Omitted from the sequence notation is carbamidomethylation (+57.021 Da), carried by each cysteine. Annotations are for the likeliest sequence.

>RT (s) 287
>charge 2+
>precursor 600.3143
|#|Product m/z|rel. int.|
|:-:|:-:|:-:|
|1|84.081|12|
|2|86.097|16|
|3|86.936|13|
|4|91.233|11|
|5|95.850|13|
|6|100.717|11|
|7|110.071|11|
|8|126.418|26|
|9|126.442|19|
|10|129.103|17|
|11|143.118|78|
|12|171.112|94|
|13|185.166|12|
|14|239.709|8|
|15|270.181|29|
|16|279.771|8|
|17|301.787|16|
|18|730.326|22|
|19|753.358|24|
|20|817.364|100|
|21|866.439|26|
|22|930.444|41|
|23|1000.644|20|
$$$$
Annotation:
- y6, 730.326
- y7, 817.364
- y8, 930.444
- b2, 171.112
- b3, 270.181
- y1-18, 129.103
- y7-64, 753.358
- a2, 143.118
- imm K-17, 84.081
- imm L/I, 86.097
- imm H, 110.071
Possible sequences:
1) AVVLSNM(ox)GQHK: high, 90%
Molecular formula: C50H86N16O16S
Calculated monoisotopic mass: 1198.6128 Da
Bonds covered: 4 of 10
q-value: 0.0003
Source protein: CNH domain-containing protein (SMACR_02300, A0A8S9A1D7)
Position in protein: 876-886
Neutral mass: 1198.614 Da
Residues whose order the peaks leave open: A1-V2, N6-K11

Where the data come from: The specimen is from Sordaria macrospora. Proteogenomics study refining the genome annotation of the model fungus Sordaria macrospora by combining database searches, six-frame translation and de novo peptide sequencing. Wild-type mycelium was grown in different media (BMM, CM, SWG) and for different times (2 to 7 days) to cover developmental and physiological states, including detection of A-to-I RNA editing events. Recorded for this sample: strain: R19027 (wild type); genotype: wild type; genome: PRJNA391581; material: mycelium; time: 7 days; medium: BMM liquid medium; method: trypsin digestion, pH 8. Protease for the digest: trypsin.